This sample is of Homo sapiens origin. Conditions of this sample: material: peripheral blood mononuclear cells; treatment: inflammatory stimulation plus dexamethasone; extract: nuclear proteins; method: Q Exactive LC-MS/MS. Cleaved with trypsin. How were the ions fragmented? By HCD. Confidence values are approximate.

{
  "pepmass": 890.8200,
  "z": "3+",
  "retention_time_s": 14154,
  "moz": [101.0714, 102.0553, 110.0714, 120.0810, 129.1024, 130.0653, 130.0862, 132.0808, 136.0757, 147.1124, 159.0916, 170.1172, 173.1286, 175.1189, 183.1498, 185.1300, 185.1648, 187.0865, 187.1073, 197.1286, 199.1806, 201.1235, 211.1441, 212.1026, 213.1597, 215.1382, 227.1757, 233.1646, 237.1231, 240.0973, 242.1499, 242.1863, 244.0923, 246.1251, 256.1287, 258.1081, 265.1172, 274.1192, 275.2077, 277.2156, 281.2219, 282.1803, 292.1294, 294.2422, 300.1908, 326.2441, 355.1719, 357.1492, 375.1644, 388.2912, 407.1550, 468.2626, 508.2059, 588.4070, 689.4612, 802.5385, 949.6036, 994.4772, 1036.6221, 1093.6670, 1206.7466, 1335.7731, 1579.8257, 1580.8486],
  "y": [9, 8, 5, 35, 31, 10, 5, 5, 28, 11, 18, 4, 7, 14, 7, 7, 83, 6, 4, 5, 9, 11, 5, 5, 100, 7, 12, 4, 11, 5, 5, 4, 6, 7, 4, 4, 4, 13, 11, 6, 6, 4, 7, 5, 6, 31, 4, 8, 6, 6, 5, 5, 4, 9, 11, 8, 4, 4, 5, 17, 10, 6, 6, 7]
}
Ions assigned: y1 +K (147.11), y2 +K (275.21), y3 +L (388.29), y5 +SL (588.41), y6 +T (689.46), y7 +L (802.54), y8 +F (949.60), y10 +GS (1093.67), y11 +L (1206.75), y12 +E (1335.77), b2 +VL (213.16), b3 +L (326.24), y1-H2O (129.10), y1-NH3 (130.09), a2 (185.16), int SL-CO (173.13), int VS (187.11), int LT-H2O (197.13), int LL-CO (199.18), int SL (201.12), int LT (215.14), int LL (227.18), int TY-CO (237.12), int LK (242.19), int QD (244.09), int SW-CO (246.13), int TY (265.12), int SW (274.12), int LVS-H2O (282.18), int YQ (292.13), int LVS (300.19), int SWT (375.16), int YQD (407.16), int TYQD (508.21), Q immonium (101.07), E immonium (102.06), F immonium (120.08), Y immonium (136.08), W immonium (159.09)
Rank 1: VLLVSWTYQDEELGSFLTSLLKK selected as M+1 - 90%
Modified residues: none; Formula: C125H197N27O37; Monoisotopic mass: 2668.4364 Da; Matched intensity: 80%; Cleavages seen: 12 of 22; Measured neutral mass: 2669.438 Da (M+1 peak); Stretches of unproven order: V1-L2, V4-E11, G14-S15, S19-L20